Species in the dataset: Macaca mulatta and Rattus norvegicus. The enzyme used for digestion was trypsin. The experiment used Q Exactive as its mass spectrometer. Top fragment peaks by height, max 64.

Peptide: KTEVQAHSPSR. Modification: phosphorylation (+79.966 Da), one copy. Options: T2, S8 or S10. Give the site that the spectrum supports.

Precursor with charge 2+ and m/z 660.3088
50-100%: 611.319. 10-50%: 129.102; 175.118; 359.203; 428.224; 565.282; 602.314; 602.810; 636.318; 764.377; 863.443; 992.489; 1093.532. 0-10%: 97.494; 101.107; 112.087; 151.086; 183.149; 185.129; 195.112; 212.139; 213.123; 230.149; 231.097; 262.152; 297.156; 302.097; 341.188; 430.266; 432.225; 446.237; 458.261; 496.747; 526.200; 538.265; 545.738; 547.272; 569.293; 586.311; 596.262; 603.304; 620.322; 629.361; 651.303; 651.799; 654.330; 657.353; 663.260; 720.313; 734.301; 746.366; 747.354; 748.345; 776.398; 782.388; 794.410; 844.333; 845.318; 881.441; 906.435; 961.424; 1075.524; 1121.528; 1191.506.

The site is S8: KTEVQAHS[+79.9663]PSR. With the modification on S8 there is a fit to y2 at 262.152 and y3 at 359.203; with it on S10 there is not. Evidence: b2 at 230.149, y6 at 734.301 and b7 at 794.410. Fits S8. Does not fit T2.

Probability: 95%
Labelled peaks: prec-H3PO4 2+ = 611.319 | y3 = 359.203 | b8-H3PO4 = 863.443 | y5-H3PO4 = 565.282 | y7-H3PO4 = 764.377 | y9-H3PO4 = 992.489 | y6-H3PO4 = 636.318 | y10-H3PO4 = 1093.532 | y1 = 175.118 | y4-H3PO4 = 428.224 | y10-H3PO4 2+ = 547.272 | y7-NH3 = 845.318 | b7 = 794.410 | y6 = 734.301 | b3-H2O = 341.188 | b2 = 230.149 | prec-NH3 2+ = 651.799 | internal TE = 231.097 | b4 = 458.261 | y9-H3PO4 2+ = 496.747 | a1 = 101.107 | a4 = 430.266 | b2-H2O = 212.139 | y5 = 663.260 | b8 = 961.424 | b6 = 657.353 | y10 = 1191.506 | b7-H2O = 776.398 | b5 = 586.311 | y4 = 526.200 | b2-NH3 = 213.123 | y10 2+ = 596.262 | b8-H3PO4 2+ = 432.225 | prec-H2O 2+ = 651.303 | y2 = 262.152 | y9 2+ = 545.738 | y7-H2O = 844.333 | R-NH3 immonium = 112.087 | a6 = 629.361 | b5-NH3 = 569.293